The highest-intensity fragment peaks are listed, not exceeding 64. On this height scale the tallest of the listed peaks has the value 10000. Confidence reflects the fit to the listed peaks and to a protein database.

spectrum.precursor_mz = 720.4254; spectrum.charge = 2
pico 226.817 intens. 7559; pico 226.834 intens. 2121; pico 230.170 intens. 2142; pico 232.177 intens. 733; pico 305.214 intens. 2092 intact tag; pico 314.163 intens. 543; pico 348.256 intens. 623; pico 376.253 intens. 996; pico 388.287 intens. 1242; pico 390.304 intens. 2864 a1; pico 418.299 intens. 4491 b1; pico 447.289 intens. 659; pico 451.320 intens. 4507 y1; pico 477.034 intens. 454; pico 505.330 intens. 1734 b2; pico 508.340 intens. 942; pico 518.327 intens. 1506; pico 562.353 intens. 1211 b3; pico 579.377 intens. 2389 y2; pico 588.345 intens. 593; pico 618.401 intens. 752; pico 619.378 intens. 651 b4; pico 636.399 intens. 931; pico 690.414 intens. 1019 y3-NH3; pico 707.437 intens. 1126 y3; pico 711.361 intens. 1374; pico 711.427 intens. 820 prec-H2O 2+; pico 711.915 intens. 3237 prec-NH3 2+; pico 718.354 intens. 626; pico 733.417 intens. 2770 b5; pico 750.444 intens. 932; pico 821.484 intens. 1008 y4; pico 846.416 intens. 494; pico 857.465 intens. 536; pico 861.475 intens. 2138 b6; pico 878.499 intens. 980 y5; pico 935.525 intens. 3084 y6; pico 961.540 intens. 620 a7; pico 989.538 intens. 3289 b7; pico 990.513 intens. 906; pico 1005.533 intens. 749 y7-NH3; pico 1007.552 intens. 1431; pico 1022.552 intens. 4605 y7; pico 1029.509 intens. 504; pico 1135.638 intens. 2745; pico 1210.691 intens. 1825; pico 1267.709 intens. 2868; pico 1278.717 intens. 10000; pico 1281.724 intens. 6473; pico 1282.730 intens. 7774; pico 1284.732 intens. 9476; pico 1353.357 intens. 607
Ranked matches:
- (tmtpro)-LSGGNQQK(tmtpro)	0.99
Molecular formula: C49[13C]14H108N14[15N]4O19; Precursor error: -1.9 ppm; Cleavages seen: 7 of 7; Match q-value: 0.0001; Organism: Bdellovibrio bacteriovorus

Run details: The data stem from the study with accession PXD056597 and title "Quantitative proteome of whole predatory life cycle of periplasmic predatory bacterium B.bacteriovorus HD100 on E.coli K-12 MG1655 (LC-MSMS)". Biological source: Bdellovibrio bacteriovorus HD100. The sample: strain: HD100 and K-12 MG1655; material: cell pellet; genotype: wild type; medium: Ca/HEPES buffer. The peptides come from proteins digested with trypsin. Instrument = Orbitrap Fusion Lumos.